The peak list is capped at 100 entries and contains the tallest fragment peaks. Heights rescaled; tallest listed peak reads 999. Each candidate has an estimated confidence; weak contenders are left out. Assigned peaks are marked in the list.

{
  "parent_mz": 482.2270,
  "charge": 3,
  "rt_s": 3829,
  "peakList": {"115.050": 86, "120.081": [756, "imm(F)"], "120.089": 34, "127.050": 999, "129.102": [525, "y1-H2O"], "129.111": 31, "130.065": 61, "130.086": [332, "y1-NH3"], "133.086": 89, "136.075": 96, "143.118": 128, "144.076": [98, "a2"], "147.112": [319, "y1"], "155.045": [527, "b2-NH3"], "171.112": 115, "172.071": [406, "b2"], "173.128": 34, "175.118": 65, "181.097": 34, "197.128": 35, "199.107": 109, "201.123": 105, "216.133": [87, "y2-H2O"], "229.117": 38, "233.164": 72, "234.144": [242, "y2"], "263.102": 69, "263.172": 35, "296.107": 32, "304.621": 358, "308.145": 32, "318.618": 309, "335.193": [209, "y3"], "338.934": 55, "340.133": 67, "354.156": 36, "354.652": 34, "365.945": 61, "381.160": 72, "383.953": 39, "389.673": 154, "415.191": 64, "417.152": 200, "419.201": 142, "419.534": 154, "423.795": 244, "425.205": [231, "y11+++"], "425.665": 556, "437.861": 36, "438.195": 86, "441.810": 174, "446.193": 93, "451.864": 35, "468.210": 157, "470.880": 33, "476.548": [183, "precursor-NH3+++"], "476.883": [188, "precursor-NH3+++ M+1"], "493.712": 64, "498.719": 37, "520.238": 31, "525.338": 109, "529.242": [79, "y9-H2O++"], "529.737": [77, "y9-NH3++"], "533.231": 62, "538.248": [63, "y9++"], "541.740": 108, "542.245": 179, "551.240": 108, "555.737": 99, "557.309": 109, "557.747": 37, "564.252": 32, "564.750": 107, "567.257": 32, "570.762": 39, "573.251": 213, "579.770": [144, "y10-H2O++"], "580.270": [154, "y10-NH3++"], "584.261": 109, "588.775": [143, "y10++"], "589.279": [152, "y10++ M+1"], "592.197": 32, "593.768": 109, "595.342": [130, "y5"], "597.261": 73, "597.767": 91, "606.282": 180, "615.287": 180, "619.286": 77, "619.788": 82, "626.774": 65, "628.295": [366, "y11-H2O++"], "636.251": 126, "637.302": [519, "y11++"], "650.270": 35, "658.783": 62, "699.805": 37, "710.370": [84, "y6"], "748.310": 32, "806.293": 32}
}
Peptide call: GNPTVEVDLFTSK + a potassium ion in place of a proton (+37.956 Da) (site open)
Confidence: 90%
Other candidates: nothing close
Protein: Alpha-enolase (ENO1, P06733)

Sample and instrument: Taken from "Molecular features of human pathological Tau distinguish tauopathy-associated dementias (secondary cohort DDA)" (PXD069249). Sampled organism(s): Homo sapiens. Brain homogenised, sarkosyl-insoluble fraction isolated, FASP digestion with trypsin, C18 desalting; nanoLC (120 min gradient, C18) on Q Exactive, label-free DDA with HCD. Sample details: material: brain tissue, Brodmann area 39; extract: sarkosyl-insoluble fraction; clinical group: Pick's disease. The peptides result from digestion with trypsin. Acquisition: HCD on Q Exactive HF.